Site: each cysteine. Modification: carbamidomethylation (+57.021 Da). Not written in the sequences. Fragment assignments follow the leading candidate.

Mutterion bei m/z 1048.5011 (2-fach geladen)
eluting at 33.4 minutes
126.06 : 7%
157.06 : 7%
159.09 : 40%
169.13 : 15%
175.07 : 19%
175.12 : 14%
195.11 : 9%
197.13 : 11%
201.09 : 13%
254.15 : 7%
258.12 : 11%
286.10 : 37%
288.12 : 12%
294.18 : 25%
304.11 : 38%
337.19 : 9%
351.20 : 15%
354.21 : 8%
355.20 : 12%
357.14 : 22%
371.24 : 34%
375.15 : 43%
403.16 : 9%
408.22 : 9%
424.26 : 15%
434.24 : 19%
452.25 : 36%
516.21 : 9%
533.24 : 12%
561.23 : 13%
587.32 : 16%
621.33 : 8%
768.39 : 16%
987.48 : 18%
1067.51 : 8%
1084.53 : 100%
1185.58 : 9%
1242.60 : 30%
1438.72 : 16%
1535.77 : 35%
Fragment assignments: 157.06 (b2-H2O), 159.09 (immonium W), 169.13 (PV-CO internal), 175.07 (b2), 175.12 (y1), 195.11 (PP internal), 197.13 (PV internal), 201.09 (EA internal), 254.15 (PVG internal), 258.12 (AW internal), 286.10 (b3-H2O), 288.12 (SEA internal), 294.18 (PPV internal), 304.11 (b3), 351.20 (PPVG internal), 354.21 (y3-NH3), 355.20 (PVGT internal), 357.14 (b4-H2O), 371.24 (y3), 375.15 (b4), 452.25 (PPVGT internal), 533.24 (a5), 561.23 (b5), 587.32 (y5), 768.39 (y15^2), 987.48 (y9), 1067.51 (y10-NH3), 1084.53 (y10), 1185.58 (y11), 1242.60 (y12), 1438.72 (y14), 1535.77 (y15)
Best hit: SSEAWPPVGTPPSSESEPVR (99%)
Modified residues: none
Elemental formula: C91H138N24O33
Calculated mass: 2094.9858 Da
Mass error: +0.9 ppm
Source protein: Hematopoietic lineage cell-specific protein (HCLS1, P14317)
Observed mass: 2094.988 Da

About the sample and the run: Source organism: Homo sapiens. Conditions of this sample: clinical group: histologically normal; time: adult; material: monocytes; extract: basic reversed-phase peptide fractionation; method: basic reversed-phase fractionation, LTQ Orbitrap Velos; fraction: 17. Ions fragmented via HCD.